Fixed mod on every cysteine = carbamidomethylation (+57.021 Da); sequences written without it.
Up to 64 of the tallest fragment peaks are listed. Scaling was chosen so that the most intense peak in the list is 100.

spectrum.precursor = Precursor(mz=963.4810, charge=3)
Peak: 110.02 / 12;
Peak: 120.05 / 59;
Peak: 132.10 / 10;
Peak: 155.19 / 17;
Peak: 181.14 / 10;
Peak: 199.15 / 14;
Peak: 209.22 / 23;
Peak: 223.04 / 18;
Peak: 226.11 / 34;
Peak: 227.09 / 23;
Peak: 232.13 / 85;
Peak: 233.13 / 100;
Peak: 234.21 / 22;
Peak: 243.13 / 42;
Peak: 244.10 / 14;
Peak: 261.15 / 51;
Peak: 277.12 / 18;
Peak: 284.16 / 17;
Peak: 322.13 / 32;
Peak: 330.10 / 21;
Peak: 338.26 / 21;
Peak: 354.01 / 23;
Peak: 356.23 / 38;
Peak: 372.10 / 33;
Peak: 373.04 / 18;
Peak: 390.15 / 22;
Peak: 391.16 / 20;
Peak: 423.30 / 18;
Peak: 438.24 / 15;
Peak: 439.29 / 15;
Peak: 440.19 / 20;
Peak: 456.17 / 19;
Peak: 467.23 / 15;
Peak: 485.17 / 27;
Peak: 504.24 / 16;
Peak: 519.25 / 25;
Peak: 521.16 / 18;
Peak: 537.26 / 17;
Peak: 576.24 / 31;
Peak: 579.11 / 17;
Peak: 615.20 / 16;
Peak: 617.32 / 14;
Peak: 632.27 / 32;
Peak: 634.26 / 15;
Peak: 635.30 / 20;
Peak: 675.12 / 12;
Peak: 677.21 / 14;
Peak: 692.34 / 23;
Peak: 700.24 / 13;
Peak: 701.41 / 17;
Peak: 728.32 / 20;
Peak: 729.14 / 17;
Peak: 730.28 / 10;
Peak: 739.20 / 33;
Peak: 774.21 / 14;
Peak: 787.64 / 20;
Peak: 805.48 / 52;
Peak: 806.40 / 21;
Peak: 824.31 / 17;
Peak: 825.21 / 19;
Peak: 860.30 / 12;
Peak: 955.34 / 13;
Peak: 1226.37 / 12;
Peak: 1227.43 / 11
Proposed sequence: LFENQLIGPESIAHIGDVMFTGTADGR
Certainty: 0.99
Formula: C127H198N34O41S | Calculated mass: 2887.4174 Da | Error: +1.3 ppm | Backbone bonds with an ion: 13 of 26 | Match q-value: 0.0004
Marked peaks: [(232.13, "y2"), (519.25, "y5"), (576.24, "y6"), (677.21, "y7"), (824.31, "y8"), (955.34, "y9"), (739.20, "y14²⁺"), (774.21, "y15²⁺"), (261.15, "b2"), (390.15, "b3"), (504.24, "b4"), (632.27, "b5"), (860.30, "b16²⁺"), (330.10, "y3-NH3"), (243.13, "b2-H2O"), (372.10, "b3-H2O"), (728.32, "b6-NH3"), (233.13, "a2"), (110.02, "imm. H"), (120.05, "imm. F")]

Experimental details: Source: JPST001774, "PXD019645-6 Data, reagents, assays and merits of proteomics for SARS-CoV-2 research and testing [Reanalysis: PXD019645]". The sample was digested using trypsin. The measurements were made on Orbitrap Fusion Lumos. Expect fragment mass errors of up to 0.5 m/z.